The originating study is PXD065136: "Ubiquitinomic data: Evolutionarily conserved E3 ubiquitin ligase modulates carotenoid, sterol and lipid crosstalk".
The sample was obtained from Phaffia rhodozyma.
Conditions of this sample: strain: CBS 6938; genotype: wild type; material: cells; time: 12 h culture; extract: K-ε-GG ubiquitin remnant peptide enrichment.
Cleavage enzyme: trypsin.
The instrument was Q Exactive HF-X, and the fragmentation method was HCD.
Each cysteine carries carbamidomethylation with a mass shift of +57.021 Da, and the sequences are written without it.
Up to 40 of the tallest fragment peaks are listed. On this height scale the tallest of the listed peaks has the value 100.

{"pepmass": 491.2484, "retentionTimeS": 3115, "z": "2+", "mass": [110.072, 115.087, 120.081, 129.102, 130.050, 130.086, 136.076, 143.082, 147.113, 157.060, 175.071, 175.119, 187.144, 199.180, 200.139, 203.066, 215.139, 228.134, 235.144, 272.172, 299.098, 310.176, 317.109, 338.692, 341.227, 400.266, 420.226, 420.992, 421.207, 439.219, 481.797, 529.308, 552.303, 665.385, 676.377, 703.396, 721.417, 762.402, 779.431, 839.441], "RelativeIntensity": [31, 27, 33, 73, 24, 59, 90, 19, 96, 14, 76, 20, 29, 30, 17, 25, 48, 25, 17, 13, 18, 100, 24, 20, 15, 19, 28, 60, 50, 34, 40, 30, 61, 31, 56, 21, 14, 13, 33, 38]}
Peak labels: y1 +K = 147.113, y2 +Y = 310.176, y3 +E = 439.219, y4 +L = 552.303, y5 +L = 665.385, y6 +N = 779.431, b2 +DS = 203.066, b3 +N = 317.109, y1-H2O = 129.102, y1-NH3 = 130.086, y3-H2O = 421.207, y6-NH3 = 762.402, b3-H2O = 299.098, a2 = 175.071, int. NL-CO = 200.139, int. NL = 228.134, imm(Y) = 136.076
Interpretation: DSNLLEYK
ID confidence: 99%
Not ruled out: none
Modifications: none | Formula: C43H68N10O16 | Calculated mass: 980.4815 Da | Intensity explained: 56% | Backbone bonds with an ion: 6 of 7 | Protein: 40S ribosomal protein S7 (A0A0F7SW97) | Organism: Phaffia rhodozyma | Measured neutral mass: 980.482 Da